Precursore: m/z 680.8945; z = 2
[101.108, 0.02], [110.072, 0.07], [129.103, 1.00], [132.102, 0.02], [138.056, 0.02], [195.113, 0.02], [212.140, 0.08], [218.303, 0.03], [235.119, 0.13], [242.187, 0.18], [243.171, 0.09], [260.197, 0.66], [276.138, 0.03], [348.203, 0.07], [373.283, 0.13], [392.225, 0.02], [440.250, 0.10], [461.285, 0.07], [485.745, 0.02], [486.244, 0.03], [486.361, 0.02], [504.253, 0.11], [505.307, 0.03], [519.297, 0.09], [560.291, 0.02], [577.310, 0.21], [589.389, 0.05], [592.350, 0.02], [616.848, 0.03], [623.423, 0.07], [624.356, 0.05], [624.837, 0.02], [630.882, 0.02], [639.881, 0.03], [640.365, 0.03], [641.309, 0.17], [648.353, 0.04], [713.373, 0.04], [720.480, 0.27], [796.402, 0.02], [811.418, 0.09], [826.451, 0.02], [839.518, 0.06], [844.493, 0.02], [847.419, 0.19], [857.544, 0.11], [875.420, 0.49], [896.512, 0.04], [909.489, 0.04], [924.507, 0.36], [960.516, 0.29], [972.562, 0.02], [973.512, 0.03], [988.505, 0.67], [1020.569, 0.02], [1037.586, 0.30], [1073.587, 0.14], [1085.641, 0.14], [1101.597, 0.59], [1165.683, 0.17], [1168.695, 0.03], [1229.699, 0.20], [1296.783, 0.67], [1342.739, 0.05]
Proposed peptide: KM[Oxidation]LDHPHIIKL, 0.99
Matched intensity: 68%
Organism: Homo sapiens
Residues the ladder does not order: none
Ion assignments:
- y1, 132.10
- y2, 260.20
- y3, 373.28
- y4, 486.36
- y5, 623.42
- y6, 720.48
- y7, 857.54
- y8, 972.56
- y9, 1085.64
- y10^2+, 616.85
- b2, 276.14
- b4, 504.25
- b5, 641.31
- b7, 875.42
- b8, 988.51
- b9, 1101.60
- b10, 1229.70
- y2-H2O, 242.19
- y2-NH3, 243.17
- b2-CH4SO, 212.14
- b4-CH4SO, 440.25
- b4-H2O, 486.24
- b5-CH4SO, 577.31
- b7-CH4SO, 811.42
- b8-CH4SO, 924.51
- b8-H2O^2+, 485.75
- b9-CH4SO, 1037.59
- b10-CH4SO, 1165.68
- a1, 101.11
- a8, 960.52
- HP internal, 235.12
- PHI internal, 348.20
- PHII internal, 461.29
- imm H, 110.07

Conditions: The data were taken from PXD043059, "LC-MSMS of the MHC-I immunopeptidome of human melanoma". The sample was taken from Homo sapiens. Recorded for this sample: extract: MHC class I immunoprecipitated peptides. Data were acquired on peptides that had not been treated with a protease. The instrument was orbitrap.